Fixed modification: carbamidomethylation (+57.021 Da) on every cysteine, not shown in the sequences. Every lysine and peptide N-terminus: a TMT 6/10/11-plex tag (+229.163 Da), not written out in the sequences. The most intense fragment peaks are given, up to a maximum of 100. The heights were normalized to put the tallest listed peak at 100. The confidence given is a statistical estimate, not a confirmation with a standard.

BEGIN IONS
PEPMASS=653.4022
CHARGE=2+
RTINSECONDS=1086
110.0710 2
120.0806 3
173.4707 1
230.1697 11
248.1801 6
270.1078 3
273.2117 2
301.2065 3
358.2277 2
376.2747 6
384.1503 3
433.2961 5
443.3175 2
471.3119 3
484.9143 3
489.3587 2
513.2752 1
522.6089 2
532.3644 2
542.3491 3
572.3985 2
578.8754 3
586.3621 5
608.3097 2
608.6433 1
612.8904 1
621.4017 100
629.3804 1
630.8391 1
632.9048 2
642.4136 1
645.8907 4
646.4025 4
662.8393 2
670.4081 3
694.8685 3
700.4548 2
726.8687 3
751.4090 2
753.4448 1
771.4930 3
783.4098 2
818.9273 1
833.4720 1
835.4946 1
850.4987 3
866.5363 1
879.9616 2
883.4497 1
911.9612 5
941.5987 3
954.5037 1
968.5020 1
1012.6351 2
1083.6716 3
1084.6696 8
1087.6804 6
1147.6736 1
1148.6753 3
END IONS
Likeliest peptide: AGLAQM[+15.9949]LK
How sure: fairly confident, 90%
Also possible: none close
Share of listed intensity explained: 59%
Bond coverage: 7 of 7
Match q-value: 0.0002
Protein's organism: Chaetomium thermophilum
Observed mass: 1304.790 Da
Order not shown by the fragments: none
Fragment annotation:
mz,ion
376.2747,y1+
489.3587,y2+
835.4946,y5+
301.2065,b1+
358.2277,b2+
471.3119,b3+
542.3491,b4+
670.4081,b5+
572.3985,y3-CH4SO+
700.4548,y4-CH4SO+
771.4930,y5-CH4SO+
941.5987,y7-CH4SO+
753.4448,b6-CH4SO+
273.2117,a1+
443.3175,a3+
642.4136,a5+
621.4017,precursor-CH4SO++
230.1697,intact tag

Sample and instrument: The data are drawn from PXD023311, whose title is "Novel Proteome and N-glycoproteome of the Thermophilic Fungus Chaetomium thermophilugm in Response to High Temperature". This sample is of Thermochaetoides thermophila origin. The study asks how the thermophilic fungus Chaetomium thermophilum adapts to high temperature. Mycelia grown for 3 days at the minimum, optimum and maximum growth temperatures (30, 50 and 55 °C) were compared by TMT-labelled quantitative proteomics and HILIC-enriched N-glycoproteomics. The sample: strain: CGMCC 3.17990; material: mycelium; medium: CCM medium; time: 3 days growth; temperature: 30, 50 and 55 °C mixed in one TMT set; fraction: 3. Proteins were cut into peptides with trypsin. Fragmentation by HCD; spectra measured on Q Exactive Plus.